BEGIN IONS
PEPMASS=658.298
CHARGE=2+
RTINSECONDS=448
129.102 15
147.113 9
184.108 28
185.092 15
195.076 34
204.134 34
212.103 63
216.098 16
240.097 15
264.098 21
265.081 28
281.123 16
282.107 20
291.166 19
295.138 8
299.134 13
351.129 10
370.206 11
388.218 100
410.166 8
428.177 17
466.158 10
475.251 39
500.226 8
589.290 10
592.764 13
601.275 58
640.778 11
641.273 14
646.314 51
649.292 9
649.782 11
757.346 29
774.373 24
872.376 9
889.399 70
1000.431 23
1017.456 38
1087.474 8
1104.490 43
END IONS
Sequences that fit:
* NPSQDQGNSPSGK (99%)
Bond coverage: 12 of 12
Stretches of unproven order: none
Peak identities:
129.102 y1-H2O
147.113 y1
184.108 a2
185.092 PS internal
195.076 b2-NH3
204.134 y2
212.103 b2
216.098 SQ internal
281.123 b3-H2O
282.107 b3-NH3
291.166 y3
299.134 b3
370.206 y4-H2O
388.218 y4
410.166 b4-NH3
428.177 PSQD internal
475.251 y5
500.226 y10-H2O^2
589.290 y6
592.764 y12-NH3^2
601.275 y12^2
646.314 y7
649.292 precursor-H2O^2
649.782 precursor-NH3^2
757.346 y8-NH3
774.373 y8
872.376 y9-NH3
889.399 y9
1000.431 y10-NH3
1017.456 y10
1104.490 y11

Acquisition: Sample from Homo sapiens. Development of a multiplex selected reaction monitoring assay for 15 human tissue kallikreins using synthetic heavy-labeled peptides. Performance was tested on several mass spectrometers and on seminal plasma, sweat and cervico-vaginal fluid. The peptide ions were fragmented by HCD.